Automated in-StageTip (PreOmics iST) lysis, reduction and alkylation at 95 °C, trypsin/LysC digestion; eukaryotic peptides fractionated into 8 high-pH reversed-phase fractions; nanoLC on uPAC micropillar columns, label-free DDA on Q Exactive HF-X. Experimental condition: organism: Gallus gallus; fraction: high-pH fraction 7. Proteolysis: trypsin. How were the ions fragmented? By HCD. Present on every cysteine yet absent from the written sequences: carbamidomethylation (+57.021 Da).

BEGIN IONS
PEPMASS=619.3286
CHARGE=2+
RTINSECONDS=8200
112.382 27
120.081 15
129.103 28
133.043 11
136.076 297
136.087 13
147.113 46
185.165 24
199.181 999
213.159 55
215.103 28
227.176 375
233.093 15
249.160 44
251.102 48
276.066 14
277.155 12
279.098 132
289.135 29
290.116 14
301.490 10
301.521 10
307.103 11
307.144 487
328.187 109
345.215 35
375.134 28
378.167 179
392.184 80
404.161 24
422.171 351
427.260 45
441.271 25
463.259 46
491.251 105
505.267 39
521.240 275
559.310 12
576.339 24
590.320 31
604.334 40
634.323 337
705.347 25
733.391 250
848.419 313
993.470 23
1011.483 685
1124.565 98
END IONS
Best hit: LLYDVLVDCK 0.99
PTMs: only the fixed ones | Error: +0.2 ppm | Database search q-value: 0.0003 | Protein match: Eukaryotic translation initiation factor 3 subunit M (EIF3M, Q5ZJ64) | Location: 167-176 | Protein's organism: Gallus gallus | Order not shown by the fragments: none
Fragment ions: 147.113 is y1+, 307.144 is y2+, 422.171 is y3+, 521.240 is y4+, 634.323 is y5+, 733.391 is y6+, 848.419 is y7+, 1011.483 is y8+, 1124.565 is y9+, 227.176 is b2+, 505.267 is b4+, 604.334 is b5+, 129.103 is y1-H2O+, 289.135 is y2-H2O+, 290.116 is y2-NH3+, 404.161 is y3-H2O+, 993.470 is y8-H2O+, 199.181 is a2+, 576.339 is a5+, 185.165 is internal VL-CO, 213.159 is internal VL, 215.103 is internal DV, 249.160 is internal LY-CO, 251.102 is internal YD-CO, 276.066 is internal DC, 277.155 is internal LY, 279.098 is internal YD, 328.187 is internal DVL, 375.134 is internal VDC, 378.167 is internal YDV, 392.184 is internal LYD, 491.251 is internal LYDV, 133.043 is imm. C(cam), 136.076 is imm. Y